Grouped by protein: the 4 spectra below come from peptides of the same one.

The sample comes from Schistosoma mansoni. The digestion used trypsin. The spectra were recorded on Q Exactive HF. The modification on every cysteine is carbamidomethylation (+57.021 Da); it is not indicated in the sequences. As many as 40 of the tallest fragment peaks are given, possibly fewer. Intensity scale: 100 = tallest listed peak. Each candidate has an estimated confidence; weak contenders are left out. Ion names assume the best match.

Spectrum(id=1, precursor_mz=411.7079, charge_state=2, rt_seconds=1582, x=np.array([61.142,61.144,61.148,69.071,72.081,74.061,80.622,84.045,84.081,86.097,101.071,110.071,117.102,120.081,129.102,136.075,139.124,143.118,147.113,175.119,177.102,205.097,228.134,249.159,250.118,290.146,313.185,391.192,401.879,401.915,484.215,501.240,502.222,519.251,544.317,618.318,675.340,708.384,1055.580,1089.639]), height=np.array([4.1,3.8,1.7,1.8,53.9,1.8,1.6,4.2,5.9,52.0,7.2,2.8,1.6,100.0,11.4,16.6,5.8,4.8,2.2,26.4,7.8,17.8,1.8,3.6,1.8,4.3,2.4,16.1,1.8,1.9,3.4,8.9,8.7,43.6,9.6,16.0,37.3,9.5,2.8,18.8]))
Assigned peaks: 175.12: y1; 290.15: y2; 391.19: y3; 519.25: y4; 618.32: y5; 675.34: y6; 205.10: b2; 501.24: y4-H2O; 502.22: y4-NH3; 177.10: a2; 228.13: int VQ; 72.08: V immonium; 74.06: T immonium; 84.05: Q-NH3 immonium; 101.07: Q immonium; 120.08: F immonium
Match: FGVQTDR, probability 99%

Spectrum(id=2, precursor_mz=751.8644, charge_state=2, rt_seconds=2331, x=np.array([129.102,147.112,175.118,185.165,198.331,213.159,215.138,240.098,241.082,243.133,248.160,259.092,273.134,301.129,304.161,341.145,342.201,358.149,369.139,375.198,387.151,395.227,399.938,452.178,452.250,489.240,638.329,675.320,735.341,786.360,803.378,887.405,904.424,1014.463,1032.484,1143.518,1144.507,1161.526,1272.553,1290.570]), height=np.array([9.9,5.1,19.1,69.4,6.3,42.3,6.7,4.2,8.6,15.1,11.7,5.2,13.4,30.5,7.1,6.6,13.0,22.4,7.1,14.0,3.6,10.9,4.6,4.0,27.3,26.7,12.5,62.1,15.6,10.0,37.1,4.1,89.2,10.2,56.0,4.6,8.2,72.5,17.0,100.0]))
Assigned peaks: 175.12: y1; 304.16: y2; 375.20: y3; 489.24: y4; 675.32: y5; 803.38: y6; 904.42: y7; 1032.48: y8; 1161.53: y9; 1290.57: y10; 213.16: b2; 342.20: b3; 887.41: y7-NH3; 1143.52: y9-H2O; 1144.51: y9-NH3; 1272.55: y10-H2O; 185.17: a2; 215.14: int LE-CO; 241.08: int EE-H2O; 243.13: int LE; 259.09: int EE; 273.13: int WN-CO; 301.13: int WN; 369.14: int EEQ-H2O; 387.15: int EEQ
Match: VLEEQTQWNAER, probability 99%

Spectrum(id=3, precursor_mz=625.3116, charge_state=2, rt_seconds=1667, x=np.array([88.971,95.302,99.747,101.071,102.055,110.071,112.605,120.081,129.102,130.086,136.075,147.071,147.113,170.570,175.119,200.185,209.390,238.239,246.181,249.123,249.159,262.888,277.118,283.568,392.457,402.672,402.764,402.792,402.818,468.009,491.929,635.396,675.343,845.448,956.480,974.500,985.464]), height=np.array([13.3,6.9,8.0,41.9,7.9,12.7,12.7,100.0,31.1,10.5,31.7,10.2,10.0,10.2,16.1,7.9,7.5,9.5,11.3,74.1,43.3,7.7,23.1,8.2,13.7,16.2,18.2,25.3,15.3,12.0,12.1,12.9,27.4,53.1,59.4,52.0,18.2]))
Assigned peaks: 147.11: y1; 246.18: y2; 675.34: y6; 845.45: y8; 277.12: b2; 129.10: y1-H2O; 130.09: y1-NH3; 956.48: y9-NH3; 249.12: a2; 101.07: Q immonium; 102.06: E immonium; 120.08: F immonium
Match: FEQGINSNNVK, probability 99%

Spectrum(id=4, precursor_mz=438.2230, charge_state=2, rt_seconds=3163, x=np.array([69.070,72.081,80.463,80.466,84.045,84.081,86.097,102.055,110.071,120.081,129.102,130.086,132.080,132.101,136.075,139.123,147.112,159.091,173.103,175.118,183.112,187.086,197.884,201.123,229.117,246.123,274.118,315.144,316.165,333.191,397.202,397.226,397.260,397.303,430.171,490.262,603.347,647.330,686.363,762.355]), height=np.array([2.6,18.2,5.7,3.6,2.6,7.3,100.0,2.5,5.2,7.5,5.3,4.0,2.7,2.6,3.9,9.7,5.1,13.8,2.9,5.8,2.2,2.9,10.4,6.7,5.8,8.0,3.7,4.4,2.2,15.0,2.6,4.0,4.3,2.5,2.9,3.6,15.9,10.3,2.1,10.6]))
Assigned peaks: 147.11: y1; 333.19: y2; 647.33: y5; 762.36: y6; 229.12: b2; 129.10: y1-H2O; 130.09: y1-NH3; 316.17: y2-NH3; 201.12: a2; 315.14: int AGW; 430.17: int DAGW; 84.08: K-NH3 immonium; 86.10: L/I immonium; 159.09: W immonium
Match: IDAGWWK, probability 98%

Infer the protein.
Putative cortactin (A0A3Q0KVC0).

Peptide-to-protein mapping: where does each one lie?
FGVQTDR (148-154), FEQGINSNNVK (230-240), VLEEQTQWNAER (252-263), IDAGWWK (434-440).

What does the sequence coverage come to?
37 of 458 residues, which is 8%.